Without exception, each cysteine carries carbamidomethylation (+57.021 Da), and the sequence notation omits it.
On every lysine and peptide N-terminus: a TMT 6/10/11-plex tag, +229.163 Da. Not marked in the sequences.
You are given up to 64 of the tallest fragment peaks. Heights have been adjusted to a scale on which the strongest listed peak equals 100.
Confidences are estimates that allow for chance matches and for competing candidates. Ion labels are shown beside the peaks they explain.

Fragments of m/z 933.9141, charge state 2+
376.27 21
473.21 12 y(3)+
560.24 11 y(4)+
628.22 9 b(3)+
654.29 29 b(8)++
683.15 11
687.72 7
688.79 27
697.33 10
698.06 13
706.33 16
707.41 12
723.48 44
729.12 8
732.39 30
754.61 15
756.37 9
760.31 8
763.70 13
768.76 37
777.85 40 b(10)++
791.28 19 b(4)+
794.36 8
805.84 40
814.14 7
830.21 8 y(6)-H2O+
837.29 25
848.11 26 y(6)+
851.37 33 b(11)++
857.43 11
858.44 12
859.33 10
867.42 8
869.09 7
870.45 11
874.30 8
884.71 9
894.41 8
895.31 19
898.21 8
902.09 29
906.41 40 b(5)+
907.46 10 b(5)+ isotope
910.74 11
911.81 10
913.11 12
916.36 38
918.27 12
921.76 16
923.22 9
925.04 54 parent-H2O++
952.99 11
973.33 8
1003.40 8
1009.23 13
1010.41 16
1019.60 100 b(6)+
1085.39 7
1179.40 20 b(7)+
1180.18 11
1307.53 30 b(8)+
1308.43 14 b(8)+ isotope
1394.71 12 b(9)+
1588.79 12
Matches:
#1 HFNYDICQSCFF, 99%
PTMs: only the fixed ones
Explained intensity: 40%
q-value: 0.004
Protein match: Dystrophin (DMD, P11532)
Species: Homo sapiens
Observed mass: 1865.814 Da
Cleavage: one end was not made by the enzyme
Residues whose order the peaks leave open: H1-N3

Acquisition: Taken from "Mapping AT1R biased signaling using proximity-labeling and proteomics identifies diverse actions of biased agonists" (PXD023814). The origin of the sample is Homo sapiens. Experimental condition: material: cells (streptavidin-enriched proximity-labeled proteins); genotype: doxycycline-inducible AT1R-APEX overexpression; extract: biotin-streptavidin enrichment; method: TMT multiplexed labeling, Orbitrap. For digestion, trypsin was used. Fragmentation = CID. Fragment tolerance: 0.5 m/z.